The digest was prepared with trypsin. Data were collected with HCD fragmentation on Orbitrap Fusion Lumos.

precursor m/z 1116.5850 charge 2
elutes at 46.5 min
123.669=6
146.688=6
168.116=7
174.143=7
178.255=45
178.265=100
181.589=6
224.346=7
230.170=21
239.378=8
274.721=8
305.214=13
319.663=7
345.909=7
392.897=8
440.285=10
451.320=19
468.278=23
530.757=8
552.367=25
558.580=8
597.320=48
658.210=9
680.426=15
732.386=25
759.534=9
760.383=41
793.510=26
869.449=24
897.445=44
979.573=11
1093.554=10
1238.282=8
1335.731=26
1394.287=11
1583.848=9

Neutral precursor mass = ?
2231.155 Da, i.e. (m/z − 1.00728) × 2.

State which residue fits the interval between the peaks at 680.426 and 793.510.
The gap equals 113.084 and corresponds to leucine or isoleucine (L/I), which has a residue mass of 113.084.

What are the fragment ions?
597.320 b2, 897.445 b4, 760.383 b3, 793.510 y4, 1335.731 y9, 732.386 a3, 552.367 y2, 869.449 a4, 468.278 b1, 451.320 y1, 680.426 y3, 305.214 tag ion, 979.573 y6, 440.285 a1, 1093.554 b6

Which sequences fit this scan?
1. (+304.21)-YEYHPVC(+57.02)ADLQTK(+304.21) | confident, 99%

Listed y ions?
y1, y2, y3, y4, y6 and y9.

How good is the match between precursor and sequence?
Taking 1116.5844 as the calculated m/z, the error equals +0.6 ppm.

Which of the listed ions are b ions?
b1, b2, b3, b4 and b6.

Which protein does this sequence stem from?
MICOS complex subunit Mic19 (Chchd3, Q9CRB9), residues 177 to 189.